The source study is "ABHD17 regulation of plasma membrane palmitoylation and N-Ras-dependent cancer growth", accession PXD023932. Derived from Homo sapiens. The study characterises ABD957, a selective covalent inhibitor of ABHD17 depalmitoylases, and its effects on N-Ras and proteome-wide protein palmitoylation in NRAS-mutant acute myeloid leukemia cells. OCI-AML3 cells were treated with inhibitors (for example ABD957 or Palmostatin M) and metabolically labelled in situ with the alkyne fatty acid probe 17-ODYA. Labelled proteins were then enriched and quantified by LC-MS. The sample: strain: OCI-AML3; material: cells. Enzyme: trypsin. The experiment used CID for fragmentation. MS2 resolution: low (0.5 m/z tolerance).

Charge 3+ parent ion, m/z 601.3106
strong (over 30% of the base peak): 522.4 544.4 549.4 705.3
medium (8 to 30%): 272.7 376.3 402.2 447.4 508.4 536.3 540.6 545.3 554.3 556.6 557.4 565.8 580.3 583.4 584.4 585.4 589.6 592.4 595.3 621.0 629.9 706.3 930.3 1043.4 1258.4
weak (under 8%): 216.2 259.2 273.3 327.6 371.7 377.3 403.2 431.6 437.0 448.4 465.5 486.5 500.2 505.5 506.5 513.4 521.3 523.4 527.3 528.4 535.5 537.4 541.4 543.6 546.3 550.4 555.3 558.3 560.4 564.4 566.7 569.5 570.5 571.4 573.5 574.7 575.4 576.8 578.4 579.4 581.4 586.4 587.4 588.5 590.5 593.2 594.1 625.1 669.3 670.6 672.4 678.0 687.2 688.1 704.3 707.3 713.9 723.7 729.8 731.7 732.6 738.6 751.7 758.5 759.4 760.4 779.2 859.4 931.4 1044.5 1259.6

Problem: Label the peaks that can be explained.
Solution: 272.7 y3²⁺, 376.3 y1, 377.3 y1 M+1, 402.2 b8²⁺, 447.4 y2, 448.4 y2 M+1, 522.4 b10²⁺, 527.3 y3-NH3, 544.4 y3, 545.3 y3 M+1, 549.4 y8²⁺, 565.8 b11²⁺, 595.3 p-H2O³⁺, 621.0 b12-H2O²⁺, 629.9 b12²⁺, 672.4 y4, 687.2 b7-H2O, 705.3 b7, 706.3 b7 M+1, 759.4 y5, 760.4 y5 M+1, 930.3 b9, 931.4 b9 M+1, 1043.4 b10, 1044.5 b10 M+1, 1258.4 b12, 1259.6 b12 M+1

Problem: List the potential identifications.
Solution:
1. MADC[+57.0215]GGLPQISQPAK[+229.1629] (confidence 0.99)

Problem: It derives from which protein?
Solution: Protein NDRG1 (NDRG1, Q92597), residues 286 to 300.

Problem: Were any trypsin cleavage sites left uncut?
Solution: There are none.